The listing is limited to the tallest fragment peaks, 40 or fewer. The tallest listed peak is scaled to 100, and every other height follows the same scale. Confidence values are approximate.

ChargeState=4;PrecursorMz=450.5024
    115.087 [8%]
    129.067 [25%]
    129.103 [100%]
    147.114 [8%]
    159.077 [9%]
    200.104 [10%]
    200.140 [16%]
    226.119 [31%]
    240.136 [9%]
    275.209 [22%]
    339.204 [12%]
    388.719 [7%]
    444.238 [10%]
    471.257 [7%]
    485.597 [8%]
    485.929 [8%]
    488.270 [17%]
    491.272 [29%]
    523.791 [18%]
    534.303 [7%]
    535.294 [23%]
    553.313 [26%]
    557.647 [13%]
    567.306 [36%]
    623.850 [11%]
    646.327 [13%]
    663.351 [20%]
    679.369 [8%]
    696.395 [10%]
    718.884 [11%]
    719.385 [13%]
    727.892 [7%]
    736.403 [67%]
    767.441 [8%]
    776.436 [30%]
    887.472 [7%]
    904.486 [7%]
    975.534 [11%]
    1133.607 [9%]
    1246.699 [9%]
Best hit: GAAKPQLSAAQLQMEKK
Confidence: confident, 99%
Modified residues: none
Monoisotopic mass: 1797.9771 Da
Mass error: +1.9 ppm
Backbone bonds with an ion: 13 of 16
From protein: Homeobox protein Hox-D10 (HOXD10, P28358)
Position in protein: 184-200
Observed mass: 1797.980 Da
Order taken from the database: G1-A2, P5-Q6, M14-E15
Assignments:
    115.087 [8%] <n/a>
    129.067 [25%] <b2>
    129.103 [100%] <y1-H2O>
    147.114 [8%] <y1>
    159.077 [9%] <internal SA>
    200.104 [10%] <b3>
    200.140 [16%] <internal AK>
    226.119 [31%] <internal PQ>
    240.136 [9%] <n/a>
    275.209 [22%] <y2>
    339.204 [12%] <internal PQL>
    388.719 [7%] <y6^2>
    444.238 [10%] <y7-NH3^2>
    471.257 [7%] <n/a>
    485.597 [8%] <n/a>
    485.929 [8%] <n/a>
    488.270 [17%] <y8^2>
    491.272 [29%] <y13^3>
    523.791 [18%] <y9^2>
    534.303 [7%] <n/a>
    535.294 [23%] <y4>
    553.313 [26%] <b6>
    557.647 [13%] <y15^3>
    567.306 [36%] <y10^2>
    623.850 [11%] <y11^2>
    646.327 [13%] <y5-NH3>
    663.351 [20%] <y5>
    679.369 [8%] <y12-NH3^2>
    696.395 [10%] <n/a>
    718.884 [11%] <n/a>
    719.385 [13%] <n/a>
    727.892 [7%] <y13-NH3^2>
    736.403 [67%] <y13^2>
    767.441 [8%] <n/a>
    776.436 [30%] <y6>
    887.472 [7%] <y7-NH3>
    904.486 [7%] <y7>
    975.534 [11%] <y8>
    1133.607 [9%] <y10>
    1246.699 [9%] <y11>

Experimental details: Origin (species): Homo sapiens. Cleaved with trypsin. The peptide ions were fragmented by HCD.